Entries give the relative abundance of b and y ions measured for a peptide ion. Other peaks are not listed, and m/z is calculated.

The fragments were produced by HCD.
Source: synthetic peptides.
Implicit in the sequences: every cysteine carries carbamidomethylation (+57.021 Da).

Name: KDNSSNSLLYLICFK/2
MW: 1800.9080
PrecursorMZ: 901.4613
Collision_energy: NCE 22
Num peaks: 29
147.1128 130 y1
244.1292 110 b2
294.1812 290 y2
454.2119 999 y3
532.2361 100 b5
567.2960 370 y4
618.3170 100 b11++
646.2791 80 b6
674.8590 70 b12++
680.3800 490 y5
733.3111 130 b7
754.8743 90 b13++
828.4085 130 b14++
837.4138 160 y14++
843.4433 579 y6
846.3952 240 b8
956.5274 350 y7
959.4792 420 b9
1069.6115 140 y8
1122.5426 390 b10
1156.6434 140 y9
1235.6266 380 b11
1270.6864 130 y10
1348.7107 579 b12
1357.7184 180 y11
1508.7413 200 b13
1558.7933 220 y13
1655.8098 120 b14
1673.8203 300 y14

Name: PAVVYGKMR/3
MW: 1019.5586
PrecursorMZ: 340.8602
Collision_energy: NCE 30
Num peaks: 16
169.0972 360 b2
175.1190 230 y1
217.6308 20 y3++
246.1416 20 y4++
268.1656 509 b3
306.1594 340 y2
327.6732 230 y5++
367.2340 150 b4
377.2074 200 y6++
426.7416 60 y7++
434.2544 130 y3
462.2602 50 y8++
491.2759 919 y4
654.3392 999 y5
753.4076 559 y6
852.4760 20 y7

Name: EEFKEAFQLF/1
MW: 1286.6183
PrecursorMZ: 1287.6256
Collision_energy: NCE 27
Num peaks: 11
259.0925 170 b2
406.1609 150 b3
534.2559 160 b4
663.2985 669 b5
734.3356 949 b6
754.3770 40 y6
881.4039 729 b7
882.4720 240 y7
1009.4625 709 b8
1029.5404 240 y8
1122.5466 999 b9

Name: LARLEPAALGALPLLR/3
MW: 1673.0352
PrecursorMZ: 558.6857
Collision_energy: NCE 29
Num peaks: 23
175.1190 60 y1
185.1284 20 b2
249.6736 120 y4++
306.2156 40 y5++
340.7081 70 b6++
376.2267 110 b7++
411.7452 260 b8++
468.2873 120 b9++
496.7980 290 b10++
498.3398 999 y4
532.3166 70 b11++
583.3562 110 b5
611.4239 200 y5
682.4610 240 y6
739.4825 999 y7
751.4461 220 b7
822.4832 849 b8
852.5665 120 y8
923.6036 40 y9
935.5673 60 b9
992.5887 70 b10
1063.6259 200 b11
1176.7100 20 b12

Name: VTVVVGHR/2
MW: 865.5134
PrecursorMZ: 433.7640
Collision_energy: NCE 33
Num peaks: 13
175.1190 200 y1
201.1234 380 b2
284.1717 60 y5++
300.1918 80 b3
312.1779 60 y2
333.7059 30 y6++
369.1993 380 y3
384.2298 60 y7++
399.2602 40 b4
468.2677 819 y4
567.3362 999 y5
666.4045 839 y6
767.4523 360 y7

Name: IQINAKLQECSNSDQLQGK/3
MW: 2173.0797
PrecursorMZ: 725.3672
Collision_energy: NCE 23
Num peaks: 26
204.1343 73 y2
242.1499 451 b2
332.1928 37 y3
355.2340 73 b3
445.2769 24 y4
540.3140 12 b5
568.7537 24 y10++
573.3355 24 y5
599.8161 24 b10++
633.2750 12 y11++
688.3624 61 y6
743.8696 24 b13++
775.3945 61 y7
817.8938 37 y14++
853.4124 61 y15++
865.4124 24 b15++
889.4374 37 y8
909.5516 12 b8
910.4338 305 y16++
921.9543 24 b16++
966.9758 999 y17++
976.4694 61 y9
985.9836 37 b17++
1031.0051 49 y18++
1136.5001 24 y10
1265.5426 24 y11

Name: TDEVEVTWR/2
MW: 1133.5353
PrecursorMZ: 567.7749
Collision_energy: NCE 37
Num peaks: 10
175.1190 260 y1
217.0819 919 b2
346.1245 450 b3
361.1983 120 y2
462.2459 330 y3
561.3143 450 y4
690.3569 999 y5
789.4254 589 y6
918.4680 410 y7
1033.4949 130 y8

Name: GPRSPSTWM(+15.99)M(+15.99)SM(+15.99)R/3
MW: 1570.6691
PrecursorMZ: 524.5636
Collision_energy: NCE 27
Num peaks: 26
175.1190 100 y1
248.1373 150 b5++
278.6145 40 y4++
291.6534 30 b6++
311.1826 30 b3
322.1544 70 y2
342.1772 80 b7++
352.1322 360 y5++
398.2146 90 b4
409.1864 340 y3
435.2169 280 b8++
445.1719 569 y6++
495.6957 130 y7++
508.7346 220 b9++
556.2218 769 y4
582.2994 280 b6
587.7381 20 y9++
625.7682 20 b11++
683.3471 899 b7
699.2859 20 b12++
703.2572 999 y5
709.3047 20 y11++
869.4265 240 b8
889.3365 170 y6
990.3842 30 y7
1016.4619 20 b9

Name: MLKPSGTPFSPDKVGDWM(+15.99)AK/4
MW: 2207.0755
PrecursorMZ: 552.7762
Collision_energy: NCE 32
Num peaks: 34
147.1128 160 y1
218.1499 60 y2
245.1318 340 b2
307.6702 30 b6++
358.1940 50 b7++
365.1853 50 y3
388.1902 90 y10+++
406.7204 80 b8++
411.6944 30 y7++
462.9077 80 b13+++
475.7419 160 y8++
498.5746 509 y13+++
533.2553 100 y9++
551.2646 310 y4
581.7817 699 y10++
612.6259 60 y17+++
614.3331 150 b6
625.2977 999 y11++
629.8105 30 b12++
655.3243 110 y18+++
666.2916 90 y5
693.8579 320 b13++
698.8319 400 y12++
715.3807 659 b7
723.3130 689 y6
743.3922 40 b14++
747.3583 529 y13++
822.3815 310 y7
826.3929 50 y15++
918.4352 130 y17++
950.4764 90 y8
1065.5034 40 y9
1162.5562 140 y10
1249.5881 50 y11

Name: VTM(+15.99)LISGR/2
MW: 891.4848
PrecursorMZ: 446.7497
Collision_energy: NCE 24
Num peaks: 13
175.1190 30 y1
201.1234 430 b2
232.1404 120 y2
319.1725 559 y3
346.6916 490 y6++
348.1588 210 b3
397.2155 999 y7++
432.2565 729 y4
461.2428 160 b4
545.3406 919 y5
574.3269 40 b5
692.3760 899 y6
793.4236 240 y7